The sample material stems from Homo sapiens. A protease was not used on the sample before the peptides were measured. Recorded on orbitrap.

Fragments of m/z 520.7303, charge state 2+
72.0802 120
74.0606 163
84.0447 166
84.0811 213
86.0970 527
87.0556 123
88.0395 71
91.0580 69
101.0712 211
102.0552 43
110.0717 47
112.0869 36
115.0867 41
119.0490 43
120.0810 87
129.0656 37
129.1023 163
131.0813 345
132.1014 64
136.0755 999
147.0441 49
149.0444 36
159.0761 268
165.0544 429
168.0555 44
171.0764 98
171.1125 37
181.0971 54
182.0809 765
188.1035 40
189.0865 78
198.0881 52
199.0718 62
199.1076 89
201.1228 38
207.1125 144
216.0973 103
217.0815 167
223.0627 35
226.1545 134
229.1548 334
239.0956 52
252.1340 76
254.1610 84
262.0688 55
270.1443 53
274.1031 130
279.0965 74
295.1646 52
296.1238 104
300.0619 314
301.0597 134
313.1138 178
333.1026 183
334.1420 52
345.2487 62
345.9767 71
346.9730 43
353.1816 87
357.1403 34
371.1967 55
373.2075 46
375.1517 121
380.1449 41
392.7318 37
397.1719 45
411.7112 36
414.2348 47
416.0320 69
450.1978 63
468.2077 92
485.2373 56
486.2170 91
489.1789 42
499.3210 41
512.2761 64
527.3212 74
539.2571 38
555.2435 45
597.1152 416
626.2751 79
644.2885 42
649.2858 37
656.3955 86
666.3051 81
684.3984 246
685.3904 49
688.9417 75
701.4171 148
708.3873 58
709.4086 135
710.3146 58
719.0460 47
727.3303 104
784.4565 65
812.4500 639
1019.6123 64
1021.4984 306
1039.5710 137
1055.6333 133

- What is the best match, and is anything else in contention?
  1. SADTPTATNY | 99%

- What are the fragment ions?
  182.0809 (y1), 296.1238 (y2), 397.1719 (y3), 468.2077 (y4), 666.3051 (y6), 159.0761 (b2), 274.1031 (b3), 375.1517 (b4), 644.2885 (b7), 279.0965 (y2-NH3), 380.1449 (y3-NH3), 450.1978 (y4-H2O), 649.2858 (y6-NH3), 357.1403 (b4-H2O), 555.2435 (b6-H2O), 626.2751 (b7-H2O), 727.3303 (b8-H2O), 131.0813 (a2), 252.1340 (int PTA-H2O), 270.1443 (int PTA), 485.2373 (int PTATN), 74.0606 (immonium T), 87.0556 (immonium N), 88.0395 (immonium D), 136.0755 (immonium Y)

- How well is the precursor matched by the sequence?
  The computed m/z is 520.7302; the error is therefore +0.2 ppm.